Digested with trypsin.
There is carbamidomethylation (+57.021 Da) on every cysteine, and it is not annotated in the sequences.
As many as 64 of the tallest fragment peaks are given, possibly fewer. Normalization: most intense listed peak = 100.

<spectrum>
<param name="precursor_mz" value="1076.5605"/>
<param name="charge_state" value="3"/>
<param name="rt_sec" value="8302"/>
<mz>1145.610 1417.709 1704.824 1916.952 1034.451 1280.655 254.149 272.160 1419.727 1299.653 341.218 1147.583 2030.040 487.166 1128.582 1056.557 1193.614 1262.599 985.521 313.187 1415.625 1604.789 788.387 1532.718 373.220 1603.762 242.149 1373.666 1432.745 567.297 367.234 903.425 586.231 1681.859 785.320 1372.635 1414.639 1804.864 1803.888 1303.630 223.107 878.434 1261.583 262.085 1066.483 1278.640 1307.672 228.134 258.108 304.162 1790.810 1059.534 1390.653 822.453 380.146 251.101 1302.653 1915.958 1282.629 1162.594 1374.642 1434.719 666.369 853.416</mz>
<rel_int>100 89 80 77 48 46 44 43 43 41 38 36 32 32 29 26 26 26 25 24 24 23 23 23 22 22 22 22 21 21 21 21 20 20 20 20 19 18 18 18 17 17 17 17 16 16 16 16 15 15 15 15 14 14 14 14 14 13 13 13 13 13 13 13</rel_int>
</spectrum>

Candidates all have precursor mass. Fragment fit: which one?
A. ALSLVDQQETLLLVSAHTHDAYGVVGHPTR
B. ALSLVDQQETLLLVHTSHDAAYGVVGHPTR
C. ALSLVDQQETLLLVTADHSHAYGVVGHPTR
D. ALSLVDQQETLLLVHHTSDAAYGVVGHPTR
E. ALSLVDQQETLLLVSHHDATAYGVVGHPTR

Candidate C. The number of matched b and y ions is 11 for A, 11 for B, 16 for C, 11 for D and 11 for E.

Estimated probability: 99%
Assigned peaks: 254.149 b3-H2O, 258.108 internal QE, 272.160 b3, 313.187 internal GVVG, 367.234 b4-H2O, 373.220 y3, 567.297 y5, 666.369 y6, 822.453 y8, 985.521 y9, 1056.557 y10, 1193.614 y11, 1280.655 y12, 1417.709 y13, 1419.727 b27-NH3++, 1532.718 y14, 1603.762 y15, 1704.824 y16, 1803.888 y17, 1916.952 y18, 2030.040 y19